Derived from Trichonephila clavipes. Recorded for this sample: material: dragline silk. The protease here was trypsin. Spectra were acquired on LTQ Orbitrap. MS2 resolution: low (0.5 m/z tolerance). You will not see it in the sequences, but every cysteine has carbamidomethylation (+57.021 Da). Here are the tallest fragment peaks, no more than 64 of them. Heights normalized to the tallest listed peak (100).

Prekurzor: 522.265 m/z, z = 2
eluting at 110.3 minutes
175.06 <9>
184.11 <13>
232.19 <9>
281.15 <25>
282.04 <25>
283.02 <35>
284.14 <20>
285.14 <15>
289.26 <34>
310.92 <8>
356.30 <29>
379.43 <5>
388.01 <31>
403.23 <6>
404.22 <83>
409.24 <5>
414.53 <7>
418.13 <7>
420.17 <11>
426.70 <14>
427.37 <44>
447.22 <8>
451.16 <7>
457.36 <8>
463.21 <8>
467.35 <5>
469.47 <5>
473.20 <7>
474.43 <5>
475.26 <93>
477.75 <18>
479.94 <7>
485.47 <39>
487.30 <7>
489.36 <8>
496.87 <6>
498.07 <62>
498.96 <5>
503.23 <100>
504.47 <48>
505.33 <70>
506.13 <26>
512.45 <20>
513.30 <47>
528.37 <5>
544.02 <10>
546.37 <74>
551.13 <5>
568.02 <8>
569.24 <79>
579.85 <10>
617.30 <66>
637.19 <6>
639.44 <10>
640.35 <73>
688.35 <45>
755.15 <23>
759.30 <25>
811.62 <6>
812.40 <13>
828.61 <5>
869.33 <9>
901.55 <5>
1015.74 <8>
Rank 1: AAAAAAAAADGGR (confidence 99%)
Mods: none
Formula: C41H70N16O16
Calculated monoisotopic mass: 1042.5156 Da
Intensity explained: 56%
Observed mass: 1042.515 Da
Order not shown by the fragments: none
Explained peaks: y1 175.06; y2 232.19; y3 289.26; b5 356.30; y4 404.22; b6-H2O 409.24; b6 427.37; y11++ 451.16; y5-H2O 457.36; y5 475.26; b7 498.07; b7 isotope 498.96; precursor-H2O++ 513.30; y6-H2O 528.37; y6 546.37; b8 569.24; y7 617.30; b9 640.35; y8 688.35; b10 755.15; y9 759.30; b11 812.40; b12 869.33; y11 901.55